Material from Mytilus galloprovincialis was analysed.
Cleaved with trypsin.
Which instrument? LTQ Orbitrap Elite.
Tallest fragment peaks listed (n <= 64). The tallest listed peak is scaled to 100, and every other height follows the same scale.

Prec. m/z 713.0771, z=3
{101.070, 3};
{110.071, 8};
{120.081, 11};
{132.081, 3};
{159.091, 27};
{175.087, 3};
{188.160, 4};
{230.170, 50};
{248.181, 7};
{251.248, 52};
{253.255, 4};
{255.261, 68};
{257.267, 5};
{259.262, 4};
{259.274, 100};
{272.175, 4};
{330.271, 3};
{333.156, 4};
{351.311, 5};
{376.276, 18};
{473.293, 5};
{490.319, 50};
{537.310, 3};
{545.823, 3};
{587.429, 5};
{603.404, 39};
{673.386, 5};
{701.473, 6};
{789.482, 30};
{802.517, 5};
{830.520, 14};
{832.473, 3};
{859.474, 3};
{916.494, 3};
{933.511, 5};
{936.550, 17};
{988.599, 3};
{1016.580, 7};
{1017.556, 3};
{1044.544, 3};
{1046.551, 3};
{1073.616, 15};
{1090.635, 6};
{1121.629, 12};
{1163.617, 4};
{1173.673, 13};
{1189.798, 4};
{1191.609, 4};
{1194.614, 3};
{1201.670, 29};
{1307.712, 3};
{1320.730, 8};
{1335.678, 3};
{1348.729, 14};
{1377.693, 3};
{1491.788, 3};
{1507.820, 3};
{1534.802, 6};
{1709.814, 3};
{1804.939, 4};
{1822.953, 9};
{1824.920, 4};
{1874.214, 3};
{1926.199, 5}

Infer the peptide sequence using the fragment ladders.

The precursor at m/z 713.0771, charge 3+, has a neutral mass of 2136.209 Da.

y ladder as read from the C-terminus, with water plus a proton (19.018) as the base:
y1 376.276: +357.258 = K(+229.16)
y2 490.319: +114.043 = N
y3 603.404: +113.085 = L/I
y4 789.482: +186.078 = W
y5 936.550: +147.068 = F
y7 1121.629: +185.079 = a gap, perhaps A + N, or G + Q
y8 1307.712: +186.083 = W
The last y ion falls 829.50 short of MH+, which corresponds to an unassigned stretch

Reading from the N-terminal end, the b series starts at a proton (1.007):
b1 587.429: +586.422 = K(+229.16) with the terminal +229.16
b2 701.473: +114.044 = N
b3 830.520: +129.047 = E
b5 1073.616: +243.096 = a gap, perhaps D + Q, or E + N, or G + W
b6 1201.670: +128.054 = Q
b7 1348.729: +147.059 = F

The complement of y 1121.629 lies 57.02 from b 1073.616: G

Calculated mass 2136.209 Da; matched peptide (tmt)-K(tmt)NEWGQFWINK(tmt). The steps do not tell L from I, so the letters chosen there are not shown by the ladders.

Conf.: very strong, 99%
Matched peaks: 376.28: y1; 490.32: y2; 603.40: y3; 789.48: y4; 936.55: y5; 1121.63: y7; 1307.71: y8; 587.43: b1; 701.47: b2; 830.52: b3; 1073.62: b5; 537.31: b5^2+; 1201.67: b6; 1348.73: b7; 473.29: y2-NH3; 802.52: a3; 1173.67: a6; 333.16: internal GQF; 101.07: immonium Q; 120.08: immonium F; 159.09: immonium W; 230.17: whole tag